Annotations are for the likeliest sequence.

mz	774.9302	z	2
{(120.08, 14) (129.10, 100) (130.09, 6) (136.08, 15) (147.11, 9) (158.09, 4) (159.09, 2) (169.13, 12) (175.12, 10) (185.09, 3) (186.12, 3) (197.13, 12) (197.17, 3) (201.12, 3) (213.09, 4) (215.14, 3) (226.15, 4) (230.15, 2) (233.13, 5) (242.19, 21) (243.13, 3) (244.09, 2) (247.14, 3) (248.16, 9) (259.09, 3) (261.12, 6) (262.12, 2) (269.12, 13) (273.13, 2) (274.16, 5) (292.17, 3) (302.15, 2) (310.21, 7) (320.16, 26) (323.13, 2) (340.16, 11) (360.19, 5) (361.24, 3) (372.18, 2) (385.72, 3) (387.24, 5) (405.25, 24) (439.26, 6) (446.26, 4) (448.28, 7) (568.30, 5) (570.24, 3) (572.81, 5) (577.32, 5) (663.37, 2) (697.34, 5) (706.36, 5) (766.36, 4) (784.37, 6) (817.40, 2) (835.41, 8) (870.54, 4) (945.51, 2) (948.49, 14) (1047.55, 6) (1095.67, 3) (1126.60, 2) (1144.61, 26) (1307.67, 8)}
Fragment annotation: 129.10 y1-H2O, 130.09 y1-NH3, 136.08 imm(Y), 147.11 y1, 230.15 y2-H2O, 242.19 b2, 248.16 y2, 310.21 internal PVI, 360.19 internal YPV, 361.24 y3, 372.18 internal IEE, 387.24 b3-H2O, 405.25 b3, 439.26 internal PVIE, 448.28 y4, 568.30 internal PVIEE, 572.81 y10²⁺, 577.32 y5, 697.34 internal PVIEEE, 706.36 y6, 817.40 y7-H2O, 835.41 y7, 948.49 y8, 1047.55 y9, 1126.60 y10-H2O, 1144.61 y10, 1307.67 y11
Likeliest peptide: IKYPVIEEESLTK [high, 99%]
Modified residues: none
Elemental formula: C71H117N15O23
Calculated monoisotopic mass: 1547.8447 Da
Precursor error: +0.8 ppm
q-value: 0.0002
Organism: Treponema denticola

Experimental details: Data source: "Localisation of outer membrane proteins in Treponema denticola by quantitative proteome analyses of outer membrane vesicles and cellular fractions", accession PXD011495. The sample was prepared from Treponema denticola ATCC 35405. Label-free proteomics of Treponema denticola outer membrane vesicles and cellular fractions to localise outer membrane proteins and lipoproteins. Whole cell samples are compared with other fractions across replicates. Experimental condition: strain: ATCC 35405. Enzyme used for proteolysis: trypsin. Acquired on Q Exactive.